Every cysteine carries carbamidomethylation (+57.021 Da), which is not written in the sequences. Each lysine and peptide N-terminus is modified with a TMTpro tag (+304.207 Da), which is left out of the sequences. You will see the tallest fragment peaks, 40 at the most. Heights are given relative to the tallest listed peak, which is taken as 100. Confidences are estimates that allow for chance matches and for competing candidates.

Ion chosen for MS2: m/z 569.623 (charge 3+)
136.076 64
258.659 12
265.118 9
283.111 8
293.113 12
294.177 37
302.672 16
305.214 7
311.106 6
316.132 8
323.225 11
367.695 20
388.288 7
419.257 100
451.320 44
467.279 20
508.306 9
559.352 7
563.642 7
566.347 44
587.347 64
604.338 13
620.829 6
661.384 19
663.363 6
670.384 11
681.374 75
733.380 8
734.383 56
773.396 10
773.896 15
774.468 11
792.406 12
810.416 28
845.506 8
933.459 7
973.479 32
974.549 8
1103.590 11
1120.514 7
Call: NPAM[Oxidation]YEN[Deamidated]DK (confidence 99%)
Calculated monoisotopic mass: 1705.8478 Da
Intensity explained: 70%
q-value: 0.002
Protein match: Cytochrome b-c1 complex subunit 8 (Uqcrq, Q9CQ69)
Location: 74-82
Taxon: Mus musculus
Stretches of unproven order: P2-A3
Assignments: {"451.320": "y1", "566.347": "y2", "681.374": "y3", "810.416": "y4", "973.479": "y5", "1120.514": "y6", "419.257": "b1", "587.347": "b3", "734.383": "b4", "663.363": "y3-H2O", "792.406": "y4-H2O", "670.384": "b4-CH4SO", "559.352": "a3", "265.118": "internal-YE-CO", "283.111": "internal-M[Oxidation]Y-CO", "293.113": "internal-YE", "311.106": "internal-M[Oxidation]Y", "316.132": "internal-PAM[Oxidation]", "136.076": "imm. Y", "305.214": "intact tag"}

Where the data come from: Source organism: Mus musculus. Sample details: extract: streptavidin-enriched biotinylated proteins; fraction: fraction 3. The peptides come from proteins digested with trypsin. The fragmentation method was HCD.